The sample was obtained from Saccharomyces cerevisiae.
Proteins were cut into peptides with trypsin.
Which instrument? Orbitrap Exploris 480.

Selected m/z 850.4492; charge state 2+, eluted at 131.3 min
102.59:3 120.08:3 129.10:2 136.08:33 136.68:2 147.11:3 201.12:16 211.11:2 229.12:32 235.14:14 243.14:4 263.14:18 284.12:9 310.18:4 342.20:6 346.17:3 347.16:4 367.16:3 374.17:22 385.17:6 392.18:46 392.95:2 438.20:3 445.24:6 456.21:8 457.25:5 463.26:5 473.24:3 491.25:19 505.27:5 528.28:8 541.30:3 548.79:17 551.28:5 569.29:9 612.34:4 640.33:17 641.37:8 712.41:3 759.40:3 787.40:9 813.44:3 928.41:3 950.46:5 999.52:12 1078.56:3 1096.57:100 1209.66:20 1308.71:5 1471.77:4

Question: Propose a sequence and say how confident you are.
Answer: EVYVLPGETALAFYK, probability 99%

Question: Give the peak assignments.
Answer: 147.11 (y1 +K) | 310.18 (y2 +Y) | 457.25 (y3 +F) | 528.28 (y4 +A) | 641.37 (y5 +L) | 712.41 (y6 +A) | 813.44 (y7 +T) | 999.52 (y9 +GE) | 1096.57 (y10 +P) | 548.79 (y10^2+) | 1209.66 (y11 +L) | 1308.71 (y12 +V) | 1471.77 (y13 +Y) | 229.12 (b2 +EV) | 392.18 (b3 +Y) | 491.25 (b4 +V) | 129.10 (y1-18) | 1078.56 (y10-18) | 211.11 (b2-18) | 374.17 (b3-18) | 473.24 (b4-18) | 201.12 (a2) | 463.26 (a4) | 235.14 (internal VY-28) | 263.14 (internal VY) | 284.12 (internal PGE) | 385.17 (internal PGET) | 456.21 (internal PGETA) | 569.29 (internal PGETAL) | 120.08 (imm(F)) | 136.08 (imm(Y))

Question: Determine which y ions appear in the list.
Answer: y1, y2, y3, y4, y5, y6, y7, y9, y10, y11, y12 and y13.

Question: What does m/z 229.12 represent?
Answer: The m/z 229.12 peak is b2, meaning the first 2 residues (EV), charge 1+.